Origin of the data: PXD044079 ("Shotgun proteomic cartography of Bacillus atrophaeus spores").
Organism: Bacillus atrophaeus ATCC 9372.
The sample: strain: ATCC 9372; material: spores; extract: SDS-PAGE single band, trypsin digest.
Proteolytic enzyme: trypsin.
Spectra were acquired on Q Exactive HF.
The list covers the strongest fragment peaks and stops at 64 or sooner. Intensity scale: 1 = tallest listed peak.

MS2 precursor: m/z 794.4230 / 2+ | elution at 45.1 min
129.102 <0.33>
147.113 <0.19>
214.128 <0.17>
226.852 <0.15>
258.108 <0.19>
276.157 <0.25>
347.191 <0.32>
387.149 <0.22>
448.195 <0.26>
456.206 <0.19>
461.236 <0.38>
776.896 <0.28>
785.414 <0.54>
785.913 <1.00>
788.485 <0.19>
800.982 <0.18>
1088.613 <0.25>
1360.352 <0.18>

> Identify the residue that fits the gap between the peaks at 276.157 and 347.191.
The separation is 71.034, consistent with alanine (A) at residue mass 71.037.

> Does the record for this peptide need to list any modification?
The answer is no.

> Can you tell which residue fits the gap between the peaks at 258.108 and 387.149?
Between the peaks lies a gap of 129.041, matching glutamate (E), for which the residue mass is 129.043.

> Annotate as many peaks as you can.
y1 +K = 147.113; y2 +E = 276.157; y3 +A = 347.191; y7 = 788.485; y9 +YH = 1088.613; b2 +QE = 258.108; b3 +E = 387.149; y1-H2O = 129.102; parent-H2O++ = 785.414; parent-NH3++ = 785.913

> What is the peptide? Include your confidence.
QEEIYHTVLKAEK [0.99]